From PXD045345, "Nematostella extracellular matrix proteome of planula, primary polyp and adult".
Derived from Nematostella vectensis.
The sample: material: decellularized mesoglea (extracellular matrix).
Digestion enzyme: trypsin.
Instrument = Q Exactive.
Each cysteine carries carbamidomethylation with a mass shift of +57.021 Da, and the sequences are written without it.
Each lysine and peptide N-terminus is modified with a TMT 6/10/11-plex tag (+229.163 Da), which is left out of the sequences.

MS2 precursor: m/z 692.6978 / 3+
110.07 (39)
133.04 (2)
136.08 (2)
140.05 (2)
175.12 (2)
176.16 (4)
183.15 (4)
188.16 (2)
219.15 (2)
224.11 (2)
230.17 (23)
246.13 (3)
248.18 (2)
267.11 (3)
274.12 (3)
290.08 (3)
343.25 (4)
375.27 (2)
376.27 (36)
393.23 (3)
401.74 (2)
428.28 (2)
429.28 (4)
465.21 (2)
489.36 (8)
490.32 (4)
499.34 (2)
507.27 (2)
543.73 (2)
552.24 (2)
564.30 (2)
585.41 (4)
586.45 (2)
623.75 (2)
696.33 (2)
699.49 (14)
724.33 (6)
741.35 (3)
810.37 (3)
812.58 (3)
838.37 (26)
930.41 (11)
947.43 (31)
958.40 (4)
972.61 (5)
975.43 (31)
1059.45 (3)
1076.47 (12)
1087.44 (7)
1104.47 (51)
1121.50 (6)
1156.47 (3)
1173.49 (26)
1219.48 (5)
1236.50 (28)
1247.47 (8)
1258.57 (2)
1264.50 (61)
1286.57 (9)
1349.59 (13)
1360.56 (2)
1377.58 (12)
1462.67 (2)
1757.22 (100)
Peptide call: YNGCNHECLIPIK
Match probability: 0.99
Lower-ranked matches: nothing close
Theoretical neutral mass: 2075.0698 Da
Share of listed intensity explained: 67%
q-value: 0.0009
Source protein: WAP domain-containing protein (NEMVEDRAFT_v1g113727, A7SCV5)
Organism: Nematostella vectensis
Precursor neutral mass: 2075.072 Da
Cleavage: one end was not made by the enzyme
Fragment assignments:
| m/z | ion |
|---|---|
| 110.07 | imm(H) |
| 133.04 | imm(C(cam)) |
| 136.08 | imm(Y) |
| 230.17 | whole tag |
| 246.13 | int CL-CO |
| 267.11 | int HE |
| 274.12 | int CL |
| 290.08 | int EC |
| 376.27 | y1 |
| 393.23 | b1 |
| 489.36 | y2 |
| 507.27 | b2 |
| 543.73 | b7-H2O^2+ |
| 564.30 | b3 |
| 623.75 | b8-H2O^2+ |
| 696.33 | a4 |
| 699.49 | y4 |
| 724.33 | b4 |
| 810.37 | a5 |
| 812.58 | y5 |
| 838.37 | b5 |
| 947.43 | a6 |
| 958.40 | b6-NH3 |
| 972.61 | y6 |
| 975.43 | b6 |
| 1076.47 | a7 |
| 1087.44 | b7-NH3 |
| 1104.47 | b7 |
| 1236.50 | a8 |
| 1247.47 | b8-NH3 |
| 1264.50 | b8 |
| 1349.59 | a9 |
| 1360.56 | b9-NH3 |
| 1377.58 | b9 |